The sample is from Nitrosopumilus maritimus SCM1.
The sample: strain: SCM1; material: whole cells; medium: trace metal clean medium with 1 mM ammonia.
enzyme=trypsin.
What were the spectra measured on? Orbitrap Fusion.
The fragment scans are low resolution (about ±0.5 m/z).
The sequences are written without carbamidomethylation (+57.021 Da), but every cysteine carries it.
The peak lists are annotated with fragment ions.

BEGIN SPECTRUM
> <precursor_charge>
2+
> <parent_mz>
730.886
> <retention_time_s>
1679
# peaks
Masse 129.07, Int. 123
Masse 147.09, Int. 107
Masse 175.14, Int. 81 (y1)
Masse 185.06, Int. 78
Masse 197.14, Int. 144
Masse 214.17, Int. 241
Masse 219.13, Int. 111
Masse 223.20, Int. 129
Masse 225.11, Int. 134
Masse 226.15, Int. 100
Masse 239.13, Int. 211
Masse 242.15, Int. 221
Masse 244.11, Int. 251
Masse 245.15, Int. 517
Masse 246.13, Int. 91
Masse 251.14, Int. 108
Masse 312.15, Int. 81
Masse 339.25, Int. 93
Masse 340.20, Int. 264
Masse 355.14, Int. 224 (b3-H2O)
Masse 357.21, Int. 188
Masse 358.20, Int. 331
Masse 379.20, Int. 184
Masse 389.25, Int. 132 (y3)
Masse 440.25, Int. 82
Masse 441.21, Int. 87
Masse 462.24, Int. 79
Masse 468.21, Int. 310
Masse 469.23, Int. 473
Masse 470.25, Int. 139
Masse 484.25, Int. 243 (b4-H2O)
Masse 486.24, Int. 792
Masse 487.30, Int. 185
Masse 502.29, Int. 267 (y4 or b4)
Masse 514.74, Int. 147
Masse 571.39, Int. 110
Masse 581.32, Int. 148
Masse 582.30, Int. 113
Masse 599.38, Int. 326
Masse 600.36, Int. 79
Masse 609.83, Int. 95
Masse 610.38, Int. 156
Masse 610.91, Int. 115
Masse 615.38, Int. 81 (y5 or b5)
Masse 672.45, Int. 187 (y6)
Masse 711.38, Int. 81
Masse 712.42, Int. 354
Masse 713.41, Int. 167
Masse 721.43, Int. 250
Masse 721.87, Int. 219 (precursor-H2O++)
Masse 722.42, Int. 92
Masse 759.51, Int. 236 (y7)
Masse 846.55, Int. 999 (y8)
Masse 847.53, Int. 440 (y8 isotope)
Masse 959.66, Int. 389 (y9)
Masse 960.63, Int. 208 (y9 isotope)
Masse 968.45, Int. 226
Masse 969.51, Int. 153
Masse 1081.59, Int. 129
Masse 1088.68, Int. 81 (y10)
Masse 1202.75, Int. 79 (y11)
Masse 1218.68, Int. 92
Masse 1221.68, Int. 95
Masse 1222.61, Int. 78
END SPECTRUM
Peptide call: EENEISSGIITIR (confidence 0.99)
Modified residues: none
Molecular formula: C61H105N17O24
Monoisotopic mass: 1459.7518 Da
Matched intensity: 30%
Protein match: Signal transduction protein with CBS domains (Nmar_0164, A9A1T9)
Location: 165-177
Order taken from the database: G8-I10, T11-I12